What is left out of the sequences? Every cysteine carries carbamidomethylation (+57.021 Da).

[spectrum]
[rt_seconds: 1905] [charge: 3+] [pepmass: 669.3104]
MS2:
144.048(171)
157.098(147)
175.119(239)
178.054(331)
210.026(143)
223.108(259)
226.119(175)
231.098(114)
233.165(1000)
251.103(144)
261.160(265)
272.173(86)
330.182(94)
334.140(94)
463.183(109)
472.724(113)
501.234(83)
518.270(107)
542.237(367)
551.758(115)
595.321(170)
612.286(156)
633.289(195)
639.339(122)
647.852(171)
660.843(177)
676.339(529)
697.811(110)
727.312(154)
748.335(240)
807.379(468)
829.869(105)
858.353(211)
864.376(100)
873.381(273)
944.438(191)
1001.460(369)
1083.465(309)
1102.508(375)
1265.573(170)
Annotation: y1 (175.119) | y5 (518.270) | y7 (676.339) | y8 (807.379) | y9 (944.438) | y9^2 (472.724) | y10 (1001.460) | y10^2 (501.234) | y11 (1102.508) | y11^2 (551.758) | y12 (1265.573) | y12^2 (633.289) | y13^2 (697.811) | y14^2 (748.335) | y15^2 (829.869) | y16^2 (873.381) | b2 (261.160) | b3-H2O (330.182) | b16-NH3^2 (864.376) | a2 (233.165) | int(SY-CO) (223.108) | int(TE) (231.098) | int(SY) (251.103)
Match: FLSYTEYTGHMGTGQASR
Estimated confidence: very high
Chemical formula: C87H128N24O29S | Monoisotopic mass: 2004.9000 Da | Precursor error: +4.7 ppm | Bonds covered: 12 of 17 | Source protein: Surface-adhesin protein E-like domain-containing protein (NITINOP_2099, A0A0S4KTG8) | Organism: Candidatus Nitrospira | Observed mass: 2004.909 Da

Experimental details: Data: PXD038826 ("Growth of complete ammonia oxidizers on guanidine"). The sample was prepared from Candidatus Nitrospira inopinata. Enzymatic digestion was performed using trypsin. Note that the data were acquired on Q Exactive HF with HCD fragmentation.